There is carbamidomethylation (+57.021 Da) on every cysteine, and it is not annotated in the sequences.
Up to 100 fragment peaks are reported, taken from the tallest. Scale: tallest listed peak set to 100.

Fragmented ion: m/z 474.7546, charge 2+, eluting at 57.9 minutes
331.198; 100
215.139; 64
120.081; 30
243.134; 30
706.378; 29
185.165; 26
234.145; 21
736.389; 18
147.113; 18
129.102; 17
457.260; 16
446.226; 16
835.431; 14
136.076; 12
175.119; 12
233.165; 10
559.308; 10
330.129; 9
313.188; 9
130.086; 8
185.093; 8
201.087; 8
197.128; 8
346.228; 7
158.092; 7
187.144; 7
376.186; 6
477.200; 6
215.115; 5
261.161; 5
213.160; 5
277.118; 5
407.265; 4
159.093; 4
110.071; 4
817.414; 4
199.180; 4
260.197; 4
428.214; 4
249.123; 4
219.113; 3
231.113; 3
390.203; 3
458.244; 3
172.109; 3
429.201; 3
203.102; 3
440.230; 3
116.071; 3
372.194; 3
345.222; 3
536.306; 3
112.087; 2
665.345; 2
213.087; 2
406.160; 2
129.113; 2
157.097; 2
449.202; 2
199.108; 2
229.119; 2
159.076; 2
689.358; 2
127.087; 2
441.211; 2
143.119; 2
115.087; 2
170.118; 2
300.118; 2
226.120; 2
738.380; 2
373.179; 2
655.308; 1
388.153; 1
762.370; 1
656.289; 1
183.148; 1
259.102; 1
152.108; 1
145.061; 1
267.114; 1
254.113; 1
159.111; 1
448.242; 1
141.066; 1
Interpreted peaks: y1 at 147.113; y2 at 234.145; y3 at 331.198; y4 at 446.226; y5 at 559.308; y6 at 706.378; b2 at 243.134; b3 at 390.203; y1-H2O at 129.102; y1-NH3 at 130.086; y3-H2O at 313.188; y4-H2O at 428.214; y4-NH3 at 429.201; y7-H2O at 817.414; b3-H2O at 372.194; a2 at 215.139; internal PS-CO at 157.097; internal PS at 185.093; internal DP at 213.087; internal LD at 229.119; internal FL-CO at 233.165; internal EF-CO at 249.123; internal FL at 261.161; internal EF at 277.118; internal DPS at 300.118; internal FLD at 376.186; F immonium at 120.081
Top candidate: LEFLDPSK [99%]
Mods: none; Chemical formula: C44H69N9O14; Calculated monoisotopic mass: 947.4964 Da; Error: -1.8 ppm; Protein: Lysosomal phospholipase A and acyltransferase (PLA2G15, Q8NCC3); Position in protein: 124-131; Organism: Homo sapiens; Measured neutral mass: 947.495 Da; Residues the ladder does not order: L1-E2

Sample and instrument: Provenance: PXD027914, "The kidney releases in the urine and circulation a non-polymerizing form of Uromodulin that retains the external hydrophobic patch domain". The analysed material came from Homo sapiens. Sample conditions: material: urine; method: Orbitrap Exploris 480, FAIMS 3 compensation voltages, 180 min gradient. enzyme=trypsin. MS2 fragmentation method: HCD.